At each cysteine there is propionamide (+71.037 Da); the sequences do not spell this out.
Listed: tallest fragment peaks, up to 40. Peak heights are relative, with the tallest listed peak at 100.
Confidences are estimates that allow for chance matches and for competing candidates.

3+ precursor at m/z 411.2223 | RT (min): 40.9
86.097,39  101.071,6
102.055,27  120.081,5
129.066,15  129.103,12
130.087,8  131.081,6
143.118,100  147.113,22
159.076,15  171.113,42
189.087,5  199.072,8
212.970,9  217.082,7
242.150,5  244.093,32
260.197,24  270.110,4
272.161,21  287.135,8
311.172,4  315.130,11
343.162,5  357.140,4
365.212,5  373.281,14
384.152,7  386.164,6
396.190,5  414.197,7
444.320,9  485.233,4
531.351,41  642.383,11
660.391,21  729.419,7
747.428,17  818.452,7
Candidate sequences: {"AVAGDASESALLK": "firm, 99%"}
Modifications: none; Elemental formula: C52H90N14O20; Monoisotopic mass: 1230.6456 Da; Backbone bonds with an ion: 10 of 12; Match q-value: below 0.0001; Taxon: Bos taurus; Residues whose order the peaks leave open: A1-V2, G4-D5
Peaks accounted for:
143.118  a2
171.113  b2
531.351  y5
86.097  L/I immonium
244.093  int(AGD)
102.055  E immonium
260.197  y2
147.113  y1
272.161  int(SAL)
660.391  y6
747.428  y7
129.066  int(AG)
159.076  int(AS)
373.281  y3
129.103  y1-H2O
642.383  y6-H2O
315.130  int(AGDA)
444.320  y4
130.087  y1-NH3
199.072  int(SE-H2O)
818.452  y8
217.082  int(SE)
414.197  b5
729.419  y7-H2O
131.081  int(AS-CO)
101.071  int(AG-CO)
242.150  b3
189.087  int(SE-CO)
396.190  b5-H2O
343.162  int(VAGD)
365.212  y7-H2O++
485.233  b6

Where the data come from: In terms of species, the sample is from Bos taurus. Sample conditions: strain: German Holstein; material: kidney cortex and medulla; medium: total mixed ration, 15% crude protein. The protein sample was treated with trypsin for digestion. Acquisition instrument: Q Exactive HF.